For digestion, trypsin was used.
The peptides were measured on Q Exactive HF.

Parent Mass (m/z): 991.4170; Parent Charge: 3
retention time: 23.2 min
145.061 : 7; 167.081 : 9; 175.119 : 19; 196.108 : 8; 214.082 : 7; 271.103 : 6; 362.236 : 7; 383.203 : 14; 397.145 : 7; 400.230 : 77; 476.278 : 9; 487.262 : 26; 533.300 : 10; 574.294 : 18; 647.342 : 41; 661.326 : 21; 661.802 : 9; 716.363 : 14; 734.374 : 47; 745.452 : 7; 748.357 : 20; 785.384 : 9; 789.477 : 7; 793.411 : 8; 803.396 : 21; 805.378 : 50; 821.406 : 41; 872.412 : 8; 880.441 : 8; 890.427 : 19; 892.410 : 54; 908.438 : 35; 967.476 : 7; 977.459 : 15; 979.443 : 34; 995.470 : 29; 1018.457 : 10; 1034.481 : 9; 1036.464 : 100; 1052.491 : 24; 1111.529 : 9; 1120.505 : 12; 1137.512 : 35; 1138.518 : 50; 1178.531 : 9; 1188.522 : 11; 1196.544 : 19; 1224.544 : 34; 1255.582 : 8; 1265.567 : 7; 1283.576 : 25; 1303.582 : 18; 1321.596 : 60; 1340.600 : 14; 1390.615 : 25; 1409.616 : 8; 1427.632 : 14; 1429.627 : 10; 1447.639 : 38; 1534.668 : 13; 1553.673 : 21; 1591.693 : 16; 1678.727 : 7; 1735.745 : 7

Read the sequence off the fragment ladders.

The 3+ precursor at m/z 991.4170 corresponds to a neutral mass of 2971.229 Da.

y series read C-terminus first; origin at water plus a proton (19.018):
y1 175.119: +156.101 = R
y? 400.230: +225.111 = a gap, perhaps P + Q
y? 487.262: +87.032 = S
y? 574.294: +87.032 = S
y? 661.326: +87.032 = S
y? 748.357: +87.031 = S
y? 805.378: +57.021 = G
y? 892.410: +87.032 = S
y? 979.443: +87.033 = S
y? 1036.464: +57.021 = G
y? 1137.512: +101.048 = T
y? 1224.544: +87.032 = S
y? 1321.596: +97.052 = P
Between the last y ion and the whole peptide (MH+): 1650.64 = residues left unassigned

b ladder, starting at 1.007 for a proton, read from the N-terminus:
b1 362.236: +361.229 = G with the terminal +304.21
b? 476.278: +114.042 = maybe N, or G + G
b? 533.300: +57.022 = G
b? 647.342: +114.042 = N
b? 734.374: +87.032 = S
b? 821.406: +87.032 = S
b? 908.438: +87.032 = S
b? 995.470: +87.032 = S
b? 1052.491: +57.021 = G
b? 1196.544: +144.053 = a gap, perhaps G + S
b? 1283.576: +87.032 = S
b? 1340.600: +57.024 = G
b? 1427.632: +87.032 = S

Across the two ladders, b 1427.632 to the complement of y 1321.596: 224.02 = residues left unassigned

Result: [TMTpro]-G[114.042]GNSSSSG[144.053]SGS[224.02]PSTGSSGSSSS[225.111]R, incomplete where a mass is shown.

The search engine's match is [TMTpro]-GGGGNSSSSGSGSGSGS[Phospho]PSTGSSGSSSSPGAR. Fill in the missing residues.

Gap 114.042 -> GG (114.043)
Gap 144.053 -> SG (144.053)
Gap 224.02 -> GS[Phospho] (224.020)
Gap 225.111 -> PGA (225.111)
Its calculated mass is 2971.235 Da, and the precursor gives 2971.229.

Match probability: 0.98
Fragment annotation:
145.061 int SG
175.119 y1+
362.236 b1+
383.203 y4-NH3+
400.230 y4+
476.278 b3+
487.262 y5+
533.300 b4+
574.294 y6+
647.342 b5+
661.326 y7+
716.363 b6-H2O+
734.374 b6+
748.357 y8+
793.411 a7+
803.396 b7-H2O+
805.378 y9+
821.406 b7+
880.441 a8+
890.427 b8-H2O+
892.410 y10+
908.438 b8+
967.476 a9+
977.459 b9-H2O+
979.443 y11+
995.470 b9+
1018.457 y12-H2O+
1034.481 b10-H2O+
1036.464 y12+
1052.491 b10+
1137.512 y13+
1138.518 y13+ 13C
1178.531 b12-H2O+
1196.544 b12+
1224.544 y14+
1255.582 a13+
1265.567 b13-H2O+
1283.576 b13+
1303.582 y15-H2O+
1321.596 y15+
1340.600 b14+
1390.615 y16-H3PO4+
1409.616 b15-H2O+
1427.632 b15+
1447.639 y17-H3PO4+
1534.668 y18-H3PO4+
1553.673 b17-H3PO4+
1591.693 y19-H3PO4+
1678.727 y20-H3PO4+
1735.745 y21-H3PO4+